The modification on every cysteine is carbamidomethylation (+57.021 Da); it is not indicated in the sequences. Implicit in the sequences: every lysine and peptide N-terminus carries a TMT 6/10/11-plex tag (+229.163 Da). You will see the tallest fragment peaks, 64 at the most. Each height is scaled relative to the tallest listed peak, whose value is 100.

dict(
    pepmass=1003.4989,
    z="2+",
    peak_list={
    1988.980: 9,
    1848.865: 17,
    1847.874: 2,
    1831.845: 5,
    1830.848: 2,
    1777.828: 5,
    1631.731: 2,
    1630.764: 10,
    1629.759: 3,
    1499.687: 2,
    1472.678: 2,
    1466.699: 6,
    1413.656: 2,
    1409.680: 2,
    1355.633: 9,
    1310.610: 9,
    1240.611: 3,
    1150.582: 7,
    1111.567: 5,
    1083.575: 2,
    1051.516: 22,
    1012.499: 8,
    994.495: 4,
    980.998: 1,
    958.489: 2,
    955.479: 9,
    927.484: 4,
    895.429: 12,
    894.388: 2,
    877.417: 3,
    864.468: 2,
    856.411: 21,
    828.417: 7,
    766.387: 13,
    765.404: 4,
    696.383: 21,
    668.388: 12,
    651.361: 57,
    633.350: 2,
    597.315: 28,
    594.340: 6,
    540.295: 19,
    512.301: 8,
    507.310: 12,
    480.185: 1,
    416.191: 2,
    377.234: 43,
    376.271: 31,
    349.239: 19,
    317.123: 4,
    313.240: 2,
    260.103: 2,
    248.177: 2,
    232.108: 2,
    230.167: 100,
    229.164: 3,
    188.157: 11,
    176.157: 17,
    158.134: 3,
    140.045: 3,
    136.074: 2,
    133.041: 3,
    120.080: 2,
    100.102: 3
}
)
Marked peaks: y1 +K 376.271, y2 +M 507.310, y3 +S 594.340, y4 +G 651.361, y5 +D 766.387, y6 +E 895.429, y7 +V 994.495, y8 +G 1051.516, y9 +V 1150.582, y10 +C 1310.610, y11 +V 1409.680, y12 +G 1466.699, y13 +Y 1629.759, b1 +F 377.234, b2 +Y 540.295, b3 +G 597.315, b4 +V 696.383, b5 +C 856.411, b6 +V 955.479, b7 +G 1012.499, b8 +V 1111.567, b9 +E 1240.611, b10 +D 1355.633, b12 +GS 1499.687, y4-H2O 633.350, y6-H2O 877.417, a1 349.239, a2 512.301, a4 668.388, a5 828.417, a6 927.484, a8 1083.575, int VC-CO 232.108, int VC 260.103, int GVC 317.123, int GVCV 416.191, int YGVC 480.185, F immonium 120.080, C(cam) immonium 133.041, Y immonium 136.074, intact tag 230.167
Best hit: FYGVCVGVEDGSMK - 0.99
Modifications: only the fixed ones
Monoisotopic mass: 2005.0055 Da
Matched intensity: 83%
Bonds covered: 13 of 13
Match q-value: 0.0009
Protein's organism: Nematostella vectensis

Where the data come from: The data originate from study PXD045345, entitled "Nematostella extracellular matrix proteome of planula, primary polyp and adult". The sample was sourced from Nematostella vectensis. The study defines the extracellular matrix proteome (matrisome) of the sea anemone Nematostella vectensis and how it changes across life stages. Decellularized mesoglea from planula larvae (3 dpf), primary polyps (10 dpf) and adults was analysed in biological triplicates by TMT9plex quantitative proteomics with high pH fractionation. enzyme=trypsin. The instrument used was Q Exactive.